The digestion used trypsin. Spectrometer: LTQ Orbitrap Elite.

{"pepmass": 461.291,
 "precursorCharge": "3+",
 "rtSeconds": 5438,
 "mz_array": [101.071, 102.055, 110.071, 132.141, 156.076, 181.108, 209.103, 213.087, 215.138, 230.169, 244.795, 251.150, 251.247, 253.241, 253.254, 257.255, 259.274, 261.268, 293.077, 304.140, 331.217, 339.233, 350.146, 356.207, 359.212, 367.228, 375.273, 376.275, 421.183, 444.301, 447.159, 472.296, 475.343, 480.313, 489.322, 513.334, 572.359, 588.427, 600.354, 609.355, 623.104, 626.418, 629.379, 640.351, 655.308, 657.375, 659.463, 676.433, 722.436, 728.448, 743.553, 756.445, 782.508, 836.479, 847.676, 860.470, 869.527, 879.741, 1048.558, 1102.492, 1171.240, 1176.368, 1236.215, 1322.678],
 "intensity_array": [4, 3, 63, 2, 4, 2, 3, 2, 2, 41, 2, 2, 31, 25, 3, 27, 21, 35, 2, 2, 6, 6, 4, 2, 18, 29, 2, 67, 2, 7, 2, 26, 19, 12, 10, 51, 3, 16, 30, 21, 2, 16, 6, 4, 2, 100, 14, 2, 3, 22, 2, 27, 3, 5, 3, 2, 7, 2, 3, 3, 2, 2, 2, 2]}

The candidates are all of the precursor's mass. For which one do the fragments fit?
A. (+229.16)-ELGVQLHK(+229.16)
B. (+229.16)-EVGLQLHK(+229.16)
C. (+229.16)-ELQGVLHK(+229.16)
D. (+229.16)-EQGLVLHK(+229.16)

Candidate C. For the b and y ions, the match counts are 7 for A, 6 for B, 10 for C and 7 for D.

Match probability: 99%
Peak annotations:
* 101.071 = Imm-Q
* 102.055 = Imm-E
* 110.071 = Imm-H
* 230.169 = cleaved tag
* 251.150 = internal LH
* 331.217 = a1
* 359.212 = b1
* 376.275 = y1
* 444.301 = a2
* 472.296 = b2
* 513.334 = y2
* 572.359 = a3
* 600.354 = b3
* 626.418 = y3
* 629.379 = a4
* 640.351 = b4-NH3
* 657.375 = b4
* 728.448 = a5
* 756.445 = b5
* 782.508 = y5
* 869.527 = b6
Another precursor seems to contribute: (+229.16)-HLEINPDHAIVK(+229.16) (4+), giving y2 475.343, b2 480.313, y3 588.427, b3 609.355, y4 659.463, b4 722.436, b5 836.479, b7 1048.558